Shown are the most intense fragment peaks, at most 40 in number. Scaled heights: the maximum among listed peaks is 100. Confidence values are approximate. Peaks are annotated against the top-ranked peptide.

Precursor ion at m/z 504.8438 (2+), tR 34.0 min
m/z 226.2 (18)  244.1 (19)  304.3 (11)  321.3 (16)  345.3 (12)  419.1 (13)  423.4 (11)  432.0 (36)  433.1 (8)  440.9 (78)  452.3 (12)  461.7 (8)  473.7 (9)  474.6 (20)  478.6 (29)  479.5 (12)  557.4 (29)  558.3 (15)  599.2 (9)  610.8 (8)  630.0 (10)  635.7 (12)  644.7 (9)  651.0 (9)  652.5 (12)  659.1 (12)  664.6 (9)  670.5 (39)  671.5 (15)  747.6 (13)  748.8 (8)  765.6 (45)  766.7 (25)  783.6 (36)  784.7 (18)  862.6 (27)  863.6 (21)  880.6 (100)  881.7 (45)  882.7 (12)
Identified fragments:
mz,ion
244.1,y2
345.3,y3
557.4,y5
670.5,y6
783.6,y7
880.6,y8
440.9,y8²⁺
226.2,b2
452.3,b4
664.6,b6
765.6,b7
862.6,b8
652.5,y6-H2O
321.3,b3-H2O
747.6,b7-H2O
432.0,b8²⁺ or y8-H2O²⁺
671.5,y6 13C
766.7,b7 13C
784.7,y7 13C
881.7,y8 13C
Candidates:
* KPLIVLTPK	almost certain
Modified residues: none; Theoretical neutral mass: 1007.6743 Da; Mass error: -1.2 ppm; Cleavages seen: 7 of 8; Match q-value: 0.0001; Source protein: 2-oxoglutarate dehydrogenase-like, mitochondrial (OGDHL, A0A8V0YAD5); Order not fixed by the main ion series: V5-L6

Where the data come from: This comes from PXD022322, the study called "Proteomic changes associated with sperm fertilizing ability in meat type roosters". Sample species: Gallus gallus. Conditions of this sample: material: spermatozoa. Proteins were digested with trypsin. The instrument in this experiment was LTQ Orbitrap Velos. Fragment m/z values are accurate only to about 0.5.